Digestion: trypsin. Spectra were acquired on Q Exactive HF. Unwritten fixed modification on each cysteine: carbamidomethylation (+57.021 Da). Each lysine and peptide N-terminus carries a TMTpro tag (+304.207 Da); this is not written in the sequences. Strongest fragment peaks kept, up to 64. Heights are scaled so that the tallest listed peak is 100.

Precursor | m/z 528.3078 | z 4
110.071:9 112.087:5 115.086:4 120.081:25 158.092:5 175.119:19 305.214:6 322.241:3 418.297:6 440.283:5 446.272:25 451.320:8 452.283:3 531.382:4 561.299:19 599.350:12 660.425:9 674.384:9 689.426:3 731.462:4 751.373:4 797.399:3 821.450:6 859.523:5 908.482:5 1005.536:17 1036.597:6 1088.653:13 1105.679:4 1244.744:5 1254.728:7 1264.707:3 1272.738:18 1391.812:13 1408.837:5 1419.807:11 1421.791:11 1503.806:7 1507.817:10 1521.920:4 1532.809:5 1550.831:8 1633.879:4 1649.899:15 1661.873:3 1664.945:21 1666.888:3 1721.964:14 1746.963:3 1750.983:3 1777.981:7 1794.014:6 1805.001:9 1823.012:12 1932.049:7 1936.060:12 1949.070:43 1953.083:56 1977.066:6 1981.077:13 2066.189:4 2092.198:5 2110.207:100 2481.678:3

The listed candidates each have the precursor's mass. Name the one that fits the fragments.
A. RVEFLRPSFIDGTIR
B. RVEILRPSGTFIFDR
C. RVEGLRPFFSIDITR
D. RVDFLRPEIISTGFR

A, RVEFLRPSFIDGTIR. Count of matched b and y ions: 15 for A, 6 for B, 8 for C and 4 for D.

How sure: high, 99%
Assignments:
- imm R-NH3, 112.087
- imm F, 120.081
- y1-NH3, 158.092
- y1, 175.119
- cleaved tag, 305.214
- y4, 446.272
- y5, 561.299
- y6, 674.384
- b3, 689.426
- y7, 821.450
- y8, 908.482
- y9, 1005.536
- b6-NH3, 1088.653
- b6, 1105.679
- b8-NH3, 1272.738
- b9-NH3, 1419.807
- y12, 1421.791
- y13-H2O, 1532.809
- y13, 1550.831
- y14, 1649.899
- b11, 1664.945
- b12, 1721.964
- b13-H2O, 1805.001
- b13, 1823.012
- precursor, 2110.207